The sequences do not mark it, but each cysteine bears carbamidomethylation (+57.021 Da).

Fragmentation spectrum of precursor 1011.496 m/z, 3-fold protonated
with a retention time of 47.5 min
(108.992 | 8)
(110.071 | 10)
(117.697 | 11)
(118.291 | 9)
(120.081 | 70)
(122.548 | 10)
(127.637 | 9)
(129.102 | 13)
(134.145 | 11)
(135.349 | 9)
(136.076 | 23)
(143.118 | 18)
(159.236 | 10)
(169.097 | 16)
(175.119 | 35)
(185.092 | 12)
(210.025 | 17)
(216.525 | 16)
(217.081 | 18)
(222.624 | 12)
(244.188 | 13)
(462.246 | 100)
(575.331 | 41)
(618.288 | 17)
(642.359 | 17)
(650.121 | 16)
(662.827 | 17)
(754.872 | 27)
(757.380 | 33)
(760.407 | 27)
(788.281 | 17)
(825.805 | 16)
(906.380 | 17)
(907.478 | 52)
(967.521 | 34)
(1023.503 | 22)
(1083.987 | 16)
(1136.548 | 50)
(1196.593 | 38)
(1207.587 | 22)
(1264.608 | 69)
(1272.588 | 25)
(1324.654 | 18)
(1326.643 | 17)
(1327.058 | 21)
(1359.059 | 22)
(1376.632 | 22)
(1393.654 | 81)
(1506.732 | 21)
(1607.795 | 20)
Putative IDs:
#1 TDGLVRDPINDQTTLEGANDFGQLPW[Trp->Kynurenin]R [0.90]
Mods: oxidation to kynurenine on W26; Formula: C130H202N38O46; Bonds covered: 17 of 26; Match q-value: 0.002; Observed mass: 3031.466 Da; Stretches of unproven order: T1-D2, G3-R6, P8-I9, N10-D11, N19-D20, G22-Q23, P25-W26
Matched peaks: 462.246 y_3, 1393.654 y_12, 120.081 imm F, 1264.608 y_11, 907.478 y_7, 1136.548 y_9, 575.331 y_4, 1196.593 b_11, 175.119 y_1, 967.521 b_9, 757.380 b_7, 754.872 b_14-H2O^2, 760.407 y_6, 1207.587 y_10, 1376.632 y_12-NH3, 1506.732 y_13, 1607.795 y_14, 217.081 b_2, 1324.654 b_12, 662.827 b_12^2, 642.359 b_6

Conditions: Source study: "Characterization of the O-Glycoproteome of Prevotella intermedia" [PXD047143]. Origin (species): Prevotella intermedia ATCC 25611 = DSM 20706. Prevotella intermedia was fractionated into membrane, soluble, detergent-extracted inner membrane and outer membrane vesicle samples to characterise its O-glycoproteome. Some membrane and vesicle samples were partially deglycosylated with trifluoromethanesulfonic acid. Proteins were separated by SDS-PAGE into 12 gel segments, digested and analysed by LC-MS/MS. The sample: strain: ATCC 25611. The enzyme used for digestion was trypsin. Mass spectrometer: Orbitrap Fusion Lumos.